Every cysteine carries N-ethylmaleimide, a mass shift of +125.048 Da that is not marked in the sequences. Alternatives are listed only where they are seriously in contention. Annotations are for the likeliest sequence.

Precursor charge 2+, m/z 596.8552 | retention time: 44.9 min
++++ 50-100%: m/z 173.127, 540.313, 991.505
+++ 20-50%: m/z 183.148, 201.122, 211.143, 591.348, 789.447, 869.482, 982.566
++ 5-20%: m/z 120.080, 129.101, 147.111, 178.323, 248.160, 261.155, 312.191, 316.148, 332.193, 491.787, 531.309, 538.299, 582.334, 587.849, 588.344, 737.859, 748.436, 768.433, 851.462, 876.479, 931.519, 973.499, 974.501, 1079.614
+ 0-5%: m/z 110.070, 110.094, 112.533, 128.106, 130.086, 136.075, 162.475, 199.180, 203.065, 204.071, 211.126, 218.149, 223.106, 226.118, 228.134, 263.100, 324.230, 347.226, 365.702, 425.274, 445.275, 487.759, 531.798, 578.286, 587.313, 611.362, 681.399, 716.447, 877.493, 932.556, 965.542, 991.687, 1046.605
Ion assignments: immonium H = 110.070, y1-H2O = 129.101, y1-NH3 = 130.086, y1 = 147.111, a2 = 183.148, b2 = 211.143, y2 = 261.155, int PLT = 312.191, b3 = 324.230, y3 = 332.193, b4 = 425.274, y4 = 445.275, y9^2 = 491.787, y10-H2O^2 = 531.309, y10-NH3^2 = 531.798, y10^2 = 540.313, y5 = 582.334, p-H2O^2 = 587.849, p-NH3^2 = 588.344, y6 = 681.399, b7 = 748.436, y7 = 768.433, y8-H2O = 851.462, y8 = 869.482, b9 = 932.556, y9-NH3 = 965.542, y9 = 982.566, b10 = 1046.605, y10 = 1079.614
Call: LPLTSVHIANK
P(correct): 0.99
Theoretical neutral mass: 1191.6976 Da | Mass error: -1.4 ppm | Backbone bonds with an ion: 10 of 10 | Residues whose order the peaks leave open: none
Another precursor seems to contribute: TVDSPTPFVTK (2+, m/z 596.32): b2 = 201.122, y2 = 248.160, b3 = 316.148, y3 = 347.226, y5 = 591.348, y7 = 789.447, y8 = 876.479, y9 = 991.505

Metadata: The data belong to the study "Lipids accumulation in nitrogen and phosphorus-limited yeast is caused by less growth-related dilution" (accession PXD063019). The study covers Yarrowia lipolytica and Rhodotorula toruloides. The peptides result from digestion with trypsin. Fragmentation method: HCD.